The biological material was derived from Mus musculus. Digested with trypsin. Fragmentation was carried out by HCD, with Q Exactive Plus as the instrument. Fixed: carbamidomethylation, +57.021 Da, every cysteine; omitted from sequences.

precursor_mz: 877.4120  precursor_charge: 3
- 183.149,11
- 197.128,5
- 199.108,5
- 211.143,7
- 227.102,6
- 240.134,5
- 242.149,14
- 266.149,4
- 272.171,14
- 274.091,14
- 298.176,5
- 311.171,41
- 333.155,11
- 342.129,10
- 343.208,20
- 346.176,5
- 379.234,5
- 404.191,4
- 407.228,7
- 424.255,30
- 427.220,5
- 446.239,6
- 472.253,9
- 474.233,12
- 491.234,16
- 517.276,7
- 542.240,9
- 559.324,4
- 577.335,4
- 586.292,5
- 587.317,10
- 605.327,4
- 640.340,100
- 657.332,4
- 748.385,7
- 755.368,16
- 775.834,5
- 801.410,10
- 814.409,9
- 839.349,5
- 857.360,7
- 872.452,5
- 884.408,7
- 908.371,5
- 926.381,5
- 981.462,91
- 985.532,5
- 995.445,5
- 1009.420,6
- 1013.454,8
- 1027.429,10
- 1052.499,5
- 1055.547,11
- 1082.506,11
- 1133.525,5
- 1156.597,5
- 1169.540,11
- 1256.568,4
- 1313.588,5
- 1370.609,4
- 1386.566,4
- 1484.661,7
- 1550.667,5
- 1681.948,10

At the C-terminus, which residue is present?
Arginine, i.e. R.

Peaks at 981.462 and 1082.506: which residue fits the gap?
The gap amounts to 101.044; the matching residue is threonine (T) at residue mass 101.048.

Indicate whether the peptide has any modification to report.
No.

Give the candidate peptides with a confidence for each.
GAIYSIPISEDGGGGSSTPEDPAEAPR
How sure: secure, 99%

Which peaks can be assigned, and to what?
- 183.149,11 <int. IP-CO>
- 197.128,5 <unassigned>
- 199.108,5 <int. TP>
- 211.143,7 <int. IP>
- 227.102,6 <int. PE>
- 240.134,5 <unassigned>
- 242.149,14 <b3+>
- 266.149,4 <unassigned>
- 272.171,14 <y2+>
- 274.091,14 <unassigned>
- 298.176,5 <int. SIP>
- 311.171,41 <unassigned>
- 333.155,11 <unassigned>
- 342.129,10 <int. PED>
- 343.208,20 <y3+>
- 346.176,5 <unassigned>
- 379.234,5 <unassigned>
- 404.191,4 <unassigned>
- 407.228,7 <unassigned>
- 424.255,30 <unassigned>
- 427.220,5 <int. PISE>
- 446.239,6 <unassigned>
- 472.253,9 <y4+>
- 474.233,12 <b5-H2O+>
- 491.234,16 <y9++>
- 517.276,7 <unassigned>
- 542.240,9 <int. PISED>
- 559.324,4 <unassigned>
- 577.335,4 <a6+>
- 586.292,5 <unassigned>
- 587.317,10 <b6-H2O+>
- 605.327,4 <b6+>
- 640.340,100 <y6+>
- 657.332,4 <unassigned>
- 748.385,7 <unassigned>
- 755.368,16 <y7+>
- 775.834,5 <unassigned>
- 801.410,10 <unassigned>
- 814.409,9 <unassigned>
- 839.349,5 <unassigned>
- 857.360,7 <unassigned>
- 872.452,5 <unassigned>
- 884.408,7 <y8+>
- 908.371,5 <unassigned>
- 926.381,5 <unassigned>
- 981.462,91 <y9+>
- 985.532,5 <unassigned>
- 995.445,5 <unassigned>
- 1009.420,6 <unassigned>
- 1013.454,8 <y21++>
- 1027.429,10 <unassigned>
- 1052.499,5 <unassigned>
- 1055.547,11 <unassigned>
- 1082.506,11 <y10+>
- 1133.525,5 <unassigned>
- 1156.597,5 <unassigned>
- 1169.540,11 <y11+>
- 1256.568,4 <y12+>
- 1313.588,5 <y13+>
- 1370.609,4 <y14+>
- 1386.566,4 <unassigned>
- 1484.661,7 <y16+>
- 1550.667,5 <unassigned>
- 1681.948,10 <unassigned>

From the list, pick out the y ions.
y2, y3, y4, y6, y7, y8, y9, y10, y11, y12, y13, y14, y16 and y21.

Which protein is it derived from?
Brevican core protein (Bcan, Q61361), residues 398 to 424.

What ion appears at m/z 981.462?
You are looking at y9+ at m/z 981.462, which corresponds to the last 9 residues (PEDPAEAPR), charge 1+.

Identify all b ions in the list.
b3 and b6.